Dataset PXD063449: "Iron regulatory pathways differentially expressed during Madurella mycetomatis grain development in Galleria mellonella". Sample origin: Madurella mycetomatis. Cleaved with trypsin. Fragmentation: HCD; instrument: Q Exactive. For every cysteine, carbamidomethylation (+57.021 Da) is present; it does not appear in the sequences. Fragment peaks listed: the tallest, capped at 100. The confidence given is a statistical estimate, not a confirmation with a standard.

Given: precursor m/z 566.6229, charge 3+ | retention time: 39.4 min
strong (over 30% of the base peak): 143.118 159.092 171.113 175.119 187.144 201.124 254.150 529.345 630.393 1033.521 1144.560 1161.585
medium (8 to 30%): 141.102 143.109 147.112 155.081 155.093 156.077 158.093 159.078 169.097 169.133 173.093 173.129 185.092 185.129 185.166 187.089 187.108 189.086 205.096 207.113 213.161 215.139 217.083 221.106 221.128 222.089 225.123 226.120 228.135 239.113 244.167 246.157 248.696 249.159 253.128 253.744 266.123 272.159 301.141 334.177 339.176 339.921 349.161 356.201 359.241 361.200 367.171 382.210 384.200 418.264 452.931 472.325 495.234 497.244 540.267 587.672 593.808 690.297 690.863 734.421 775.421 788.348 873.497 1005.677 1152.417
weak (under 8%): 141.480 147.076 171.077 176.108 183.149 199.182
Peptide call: GLGATHQCGWTGLIAR
Confidence in the match: confident
Runners-up: none found
Modifications: only the fixed ones
Theoretical neutral mass: 1696.8468 Da
Precursor error: +0.1 ppm
Share of listed intensity explained: 45%
Cleavages seen: 11 of 15
Measured neutral mass: 1696.847 Da
Order taken from the database: G1-L2, A4-H6, G9-W10
Peaks accounted for: a2 at 143.12, y5 at 529.35, y1 at 175.12, y6 at 630.39, imm. W at 159.09, y9 at 1033.52, y10 at 1161.59, b2 at 171.11, TGL-H2O internal at 254.15, y10-NH3 at 1144.56, y3 at 359.24, y4 at 472.33, THQ internal at 367.17, TGL internal at 272.16, y8 at 873.50, y2 at 246.16, y1-NH3 at 158.09, b3 at 228.14, b5-H2O at 382.21, THQ-H2O internal at 349.16